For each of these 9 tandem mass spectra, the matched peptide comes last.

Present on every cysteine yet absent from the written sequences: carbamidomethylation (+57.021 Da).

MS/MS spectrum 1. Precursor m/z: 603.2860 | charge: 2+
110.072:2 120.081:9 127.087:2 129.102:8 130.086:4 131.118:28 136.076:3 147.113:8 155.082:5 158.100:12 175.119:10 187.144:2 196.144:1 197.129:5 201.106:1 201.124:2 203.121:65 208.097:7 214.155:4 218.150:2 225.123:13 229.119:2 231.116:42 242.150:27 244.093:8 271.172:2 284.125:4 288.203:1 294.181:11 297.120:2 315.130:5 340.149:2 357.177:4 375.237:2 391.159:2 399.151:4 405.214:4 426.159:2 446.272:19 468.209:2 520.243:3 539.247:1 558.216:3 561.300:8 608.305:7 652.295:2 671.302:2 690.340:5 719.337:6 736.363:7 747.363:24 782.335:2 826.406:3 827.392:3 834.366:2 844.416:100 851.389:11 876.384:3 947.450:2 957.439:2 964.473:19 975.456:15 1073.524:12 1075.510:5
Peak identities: [(127.087, "int PG-CO"), (155.082, "int PG"), (175.119, "y1"), (201.124, "int SL"), (203.121, "a2"), (231.116, "b2"), (284.125, "int PGE"), (288.203, "y2"), (375.237, "y3"), (399.151, "int PGED"), (446.272, "y4"), (561.300, "y5"), (690.340, "y6"), (747.363, "y7"), (826.406, "y8-H2O"), (827.392, "y8-NH3"), (844.416, "y8"), (957.439, "y9-H2O"), (975.456, "y9")]
Likeliest peptide: MVMPGEDASLR, 99%
Monoisotopic mass: 1204.5580 Da
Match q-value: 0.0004
Order taken from the database: M1-V2

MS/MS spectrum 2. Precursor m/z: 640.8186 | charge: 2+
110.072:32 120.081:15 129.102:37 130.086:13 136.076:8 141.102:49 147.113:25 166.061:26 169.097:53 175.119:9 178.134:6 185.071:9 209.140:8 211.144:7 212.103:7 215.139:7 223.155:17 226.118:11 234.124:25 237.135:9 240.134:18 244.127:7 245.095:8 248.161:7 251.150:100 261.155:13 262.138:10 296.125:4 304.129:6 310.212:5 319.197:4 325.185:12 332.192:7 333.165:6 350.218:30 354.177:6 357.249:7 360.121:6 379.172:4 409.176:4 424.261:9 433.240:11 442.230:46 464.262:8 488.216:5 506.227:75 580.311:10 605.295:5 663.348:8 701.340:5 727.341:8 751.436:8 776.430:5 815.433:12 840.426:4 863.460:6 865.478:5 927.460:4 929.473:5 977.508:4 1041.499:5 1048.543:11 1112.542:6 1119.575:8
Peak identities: [(120.081, "Imm-F"), (129.102, "y1-H2O"), (130.086, "y1-NH3"), (141.102, "a2"), (147.113, "y1"), (169.097, "b2"), (240.134, "b3"), (244.127, "y2-NH3"), (261.155, "y2"), (332.192, "y3"), (354.177, "b4"), (433.240, "y4"), (580.311, "y5"), (663.348, "y6-CH4SO"), (727.341, "y6"), (776.430, "y7-CH4SO"), (840.426, "y7"), (863.460, "y8-CH4SO"), (927.460, "y8"), (977.508, "y9-CH4SO"), (1041.499, "y9"), (1048.543, "y10-CH4SO"), (1112.542, "y10"), (1119.575, "y11-CH4SO")]
Likeliest peptide: PAANSLM[+15.9949]FTANK, 99%
Monoisotopic mass: 1279.6231 Da
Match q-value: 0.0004
Order taken from the database: P1-A2

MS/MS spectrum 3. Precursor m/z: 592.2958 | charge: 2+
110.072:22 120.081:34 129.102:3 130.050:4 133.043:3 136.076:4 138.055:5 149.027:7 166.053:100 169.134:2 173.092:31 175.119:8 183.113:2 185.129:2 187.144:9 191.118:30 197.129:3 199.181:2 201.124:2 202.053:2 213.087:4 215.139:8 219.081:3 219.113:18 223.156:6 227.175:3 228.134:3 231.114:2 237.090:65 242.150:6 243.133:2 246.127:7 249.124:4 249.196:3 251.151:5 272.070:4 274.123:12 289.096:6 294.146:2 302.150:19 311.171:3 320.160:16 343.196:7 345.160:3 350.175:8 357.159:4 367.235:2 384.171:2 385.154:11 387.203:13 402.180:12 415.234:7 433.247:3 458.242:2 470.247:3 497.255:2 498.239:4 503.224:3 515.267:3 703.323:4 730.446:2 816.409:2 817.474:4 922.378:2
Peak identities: [(120.081, "Imm-F"), (133.043, "Imm-C(cam)"), (166.053, "y1"), (173.092, "y2-CH4SO"), (185.129, "int LA"), (187.144, "int TL-CO"), (191.118, "a2"), (197.129, "int TL-H2O"), (199.181, "int LL-CO"), (215.139, "int TL"), (219.081, "y2-H2O"), (219.113, "b2"), (227.175, "int LL"), (231.114, "int FT-H2O"), (237.090, "y2"), (242.150, "int LQ"), (246.127, "int CL-CO"), (249.124, "int FT"), (274.123, "int CL"), (289.096, "int QC"), (302.150, "b3-H2O"), (320.160, "b3"), (343.196, "int TLQ"), (350.175, "y3"), (402.180, "int LQC"), (415.234, "b4-H2O"), (433.247, "b4"), (458.242, "int CLLA"), (515.267, "int LQCL"), (703.323, "b6-H2O"), (816.409, "b7-H2O")]
Likeliest peptide: AFTLQCLLAM[+15.9949], 99%
Monoisotopic mass: 1182.5777 Da
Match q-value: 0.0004
Order taken from the database: A1-F2, Q5-L7

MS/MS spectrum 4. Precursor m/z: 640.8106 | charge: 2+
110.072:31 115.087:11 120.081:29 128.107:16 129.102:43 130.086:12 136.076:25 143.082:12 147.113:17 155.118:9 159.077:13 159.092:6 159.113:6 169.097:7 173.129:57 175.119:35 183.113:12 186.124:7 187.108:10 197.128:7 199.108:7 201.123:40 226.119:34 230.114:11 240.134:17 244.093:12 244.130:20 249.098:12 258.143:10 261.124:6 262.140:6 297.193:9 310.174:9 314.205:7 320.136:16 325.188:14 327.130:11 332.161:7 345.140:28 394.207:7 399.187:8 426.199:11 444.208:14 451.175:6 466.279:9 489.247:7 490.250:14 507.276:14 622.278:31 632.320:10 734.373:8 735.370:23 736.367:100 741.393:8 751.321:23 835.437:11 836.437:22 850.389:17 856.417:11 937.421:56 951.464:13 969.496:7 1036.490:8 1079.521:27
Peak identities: [(115.087, "a2"), (143.082, "b2"), (175.119, "y1"), (226.119, "b3-H2O"), (244.130, "b3"), (325.188, "b4-H2O"), (622.278, "y5"), (751.321, "y6"), (850.389, "y7"), (937.421, "y8"), (1036.490, "y9")]
Likeliest peptide: AATVSVEGMMQR picked at isotope +1, 99%
Monoisotopic mass: 1278.6060 Da
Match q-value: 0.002
Order taken from the database: G8-Q11

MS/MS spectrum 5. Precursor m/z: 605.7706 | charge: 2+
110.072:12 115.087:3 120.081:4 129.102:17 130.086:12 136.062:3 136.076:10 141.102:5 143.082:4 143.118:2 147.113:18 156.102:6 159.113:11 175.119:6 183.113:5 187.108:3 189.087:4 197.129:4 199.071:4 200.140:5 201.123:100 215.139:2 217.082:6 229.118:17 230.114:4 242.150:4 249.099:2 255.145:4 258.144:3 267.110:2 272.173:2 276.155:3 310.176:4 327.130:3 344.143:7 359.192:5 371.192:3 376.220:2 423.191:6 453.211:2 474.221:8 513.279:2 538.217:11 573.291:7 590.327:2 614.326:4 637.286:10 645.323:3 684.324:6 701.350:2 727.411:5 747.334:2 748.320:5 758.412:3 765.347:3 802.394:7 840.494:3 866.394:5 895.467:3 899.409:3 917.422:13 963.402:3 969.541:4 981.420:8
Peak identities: [(129.102, "y1-H2O"), (130.086, "y1-NH3"), (147.113, "y1"), (189.087, "int DT-CO"), (199.071, "int DT-H2O"), (201.123, "a2"), (217.082, "int DT"), (229.118, "b2"), (230.114, "int TQ"), (258.144, "y2-H2O"), (276.155, "y2"), (344.143, "b3"), (359.192, "y3-CH4SO"), (423.191, "y3"), (474.221, "y4-CH4SO"), (538.217, "y4"), (573.291, "y5-CH4SO"), (637.286, "y5"), (701.350, "y6-CH4SO"), (747.334, "y6-H2O"), (748.320, "y6-NH3"), (765.347, "y6"), (802.394, "y7-CH4SO"), (866.394, "y7"), (917.422, "y8-CH4SO"), (963.402, "y8-H2O"), (981.420, "y8")]
Likeliest peptide: DIDTQVDM[+15.9949]EK picked at isotope +1, 99%
Monoisotopic mass: 1208.5231 Da
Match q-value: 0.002
Order taken from the database: D1-I2

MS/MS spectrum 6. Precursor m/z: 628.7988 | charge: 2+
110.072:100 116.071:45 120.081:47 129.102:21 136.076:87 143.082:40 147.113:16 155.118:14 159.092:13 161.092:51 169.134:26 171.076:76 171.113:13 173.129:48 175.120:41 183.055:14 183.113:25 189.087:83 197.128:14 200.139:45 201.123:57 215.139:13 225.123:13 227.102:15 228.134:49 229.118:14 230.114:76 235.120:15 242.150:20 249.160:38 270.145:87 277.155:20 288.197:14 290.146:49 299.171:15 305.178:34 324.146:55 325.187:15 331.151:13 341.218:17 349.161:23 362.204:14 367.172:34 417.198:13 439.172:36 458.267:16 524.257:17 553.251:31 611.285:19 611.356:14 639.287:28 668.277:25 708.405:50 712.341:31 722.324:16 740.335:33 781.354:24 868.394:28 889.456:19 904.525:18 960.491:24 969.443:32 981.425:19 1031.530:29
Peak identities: [(110.072, "Imm-H"), (159.092, "Imm-W"), (161.092, "a2"), (171.076, "b2-H2O"), (189.087, "b2"), (230.114, "y2"), (270.145, "b3-H2O"), (349.161, "y3-H2O"), (367.172, "y3"), (417.198, "int TSID"), (439.172, "int DWH"), (553.251, "y4"), (668.277, "y5"), (868.394, "y7"), (969.443, "y8")]
Likeliest peptide: STVTSIDWHPN, 99%
Monoisotopic mass: 1255.5833 Da
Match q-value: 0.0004
Order taken from the database: S1-T2, S5-I6, P10-N11

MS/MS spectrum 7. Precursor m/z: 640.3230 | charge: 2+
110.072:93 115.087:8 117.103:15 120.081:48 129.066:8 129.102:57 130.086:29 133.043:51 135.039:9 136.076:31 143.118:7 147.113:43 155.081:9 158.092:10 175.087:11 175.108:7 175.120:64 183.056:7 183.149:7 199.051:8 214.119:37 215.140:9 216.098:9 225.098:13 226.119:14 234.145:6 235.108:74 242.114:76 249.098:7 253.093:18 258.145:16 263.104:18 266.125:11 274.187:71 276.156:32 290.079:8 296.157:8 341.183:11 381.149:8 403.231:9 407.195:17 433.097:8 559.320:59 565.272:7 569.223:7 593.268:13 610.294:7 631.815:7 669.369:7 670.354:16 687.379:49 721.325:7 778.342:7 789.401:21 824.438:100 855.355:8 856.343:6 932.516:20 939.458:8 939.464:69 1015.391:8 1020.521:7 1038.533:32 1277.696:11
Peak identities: [(110.072, "Imm-H"), (158.092, "y1-NH3"), (175.120, "y1"), (214.119, "a2"), (225.098, "int DH-CO"), (242.114, "b2"), (253.093, "int DH"), (266.125, "int HQ"), (274.187, "y2"), (341.183, "b3"), (381.149, "int DHQ"), (403.231, "y3"), (559.320, "y5"), (565.272, "a5"), (593.268, "b5"), (631.815, "p-NH3^2"), (669.369, "y6-H2O"), (670.354, "y6-NH3"), (687.379, "y6"), (721.325, "b6"), (778.342, "b7"), (824.438, "y7"), (939.464, "y8"), (1020.521, "y9-H2O"), (1038.533, "y9")]
Likeliest peptide: [+27.9949]-NVVDHQGVEVR, 85%
Monoisotopic mass: 1278.6317 Da
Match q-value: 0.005
Order taken from the database: N1-V2

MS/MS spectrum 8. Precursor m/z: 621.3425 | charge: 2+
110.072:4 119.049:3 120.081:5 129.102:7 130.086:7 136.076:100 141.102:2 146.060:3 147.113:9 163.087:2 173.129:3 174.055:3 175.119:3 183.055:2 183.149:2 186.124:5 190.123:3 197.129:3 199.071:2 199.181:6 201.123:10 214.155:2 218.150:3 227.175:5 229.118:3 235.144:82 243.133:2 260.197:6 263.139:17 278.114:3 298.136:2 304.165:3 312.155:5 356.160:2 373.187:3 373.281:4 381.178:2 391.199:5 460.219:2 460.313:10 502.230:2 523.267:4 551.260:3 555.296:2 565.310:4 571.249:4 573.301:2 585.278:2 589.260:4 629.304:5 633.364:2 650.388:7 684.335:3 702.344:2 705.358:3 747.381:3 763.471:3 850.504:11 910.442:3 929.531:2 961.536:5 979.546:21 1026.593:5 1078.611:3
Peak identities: [(129.102, "y1-H2O"), (130.086, "y1-NH3"), (136.076, "Imm-Y"), (147.113, "y1"), (173.129, "int SI-CO"), (199.181, "int LL-CO"), (201.123, "int SI"), (227.175, "int LL"), (229.118, "int VE"), (235.144, "a2"), (260.197, "y2"), (263.139, "b2"), (278.114, "int W[+3.9949]S"), (304.165, "int IW[+3.9949]"), (373.187, "int SIW[+3.9949]-H2O"), (373.281, "y3"), (391.199, "int SIW[+3.9949]"), (460.313, "y4"), (633.364, "y5-NH3"), (650.388, "y5"), (763.471, "y6"), (850.504, "y7"), (961.536, "y8-H2O"), (979.546, "y8"), (1078.611, "y9")]
Likeliest peptide: YVESIW[+3.9949]SLLK, 90%
Monoisotopic mass: 1240.6703 Da
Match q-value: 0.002
Order taken from the database: none

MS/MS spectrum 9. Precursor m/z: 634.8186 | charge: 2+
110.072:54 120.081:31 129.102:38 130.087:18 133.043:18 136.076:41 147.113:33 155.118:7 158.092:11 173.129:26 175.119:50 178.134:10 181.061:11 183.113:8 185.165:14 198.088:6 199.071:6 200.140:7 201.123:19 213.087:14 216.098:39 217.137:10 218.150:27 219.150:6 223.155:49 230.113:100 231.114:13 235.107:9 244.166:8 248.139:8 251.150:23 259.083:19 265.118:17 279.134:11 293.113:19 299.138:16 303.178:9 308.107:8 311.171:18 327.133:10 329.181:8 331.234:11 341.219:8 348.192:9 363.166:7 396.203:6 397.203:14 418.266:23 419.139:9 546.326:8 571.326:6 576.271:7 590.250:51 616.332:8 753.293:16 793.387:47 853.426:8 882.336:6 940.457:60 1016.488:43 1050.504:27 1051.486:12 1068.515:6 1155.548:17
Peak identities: [(120.081, "Imm-F"), (129.102, "y1-H2O"), (130.087, "y1-NH3"), (133.043, "Imm-C(cam)"), (147.113, "y1"), (173.129, "a2"), (183.113, "b2-H2O"), (200.140, "y2-H2O"), (201.123, "b2"), (218.150, "y2"), (311.171, "b3-H2O"), (329.181, "b3"), (331.234, "y3"), (363.166, "int SQF"), (418.266, "y4"), (546.326, "y5"), (616.332, "y6-NH3"), (793.387, "y7"), (940.457, "y8"), (1050.504, "y9-H2O"), (1051.486, "b9"), (1068.515, "y9"), (1155.548, "y10")]
Likeliest peptide: ISQFCSQSLAK, 99%
Monoisotopic mass: 1267.6231 Da
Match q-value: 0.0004
Order taken from the database: C5-S6

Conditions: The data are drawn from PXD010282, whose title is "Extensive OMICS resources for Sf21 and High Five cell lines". The study's record names Spodoptera frugiperda and Trichoplusia ni. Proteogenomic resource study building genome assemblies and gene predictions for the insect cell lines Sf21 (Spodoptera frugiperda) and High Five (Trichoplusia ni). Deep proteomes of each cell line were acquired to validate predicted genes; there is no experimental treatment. Proteins were digested with trypsin. Processing: isotope clusters collapsed and converted to charge 1; other peaks left as measured.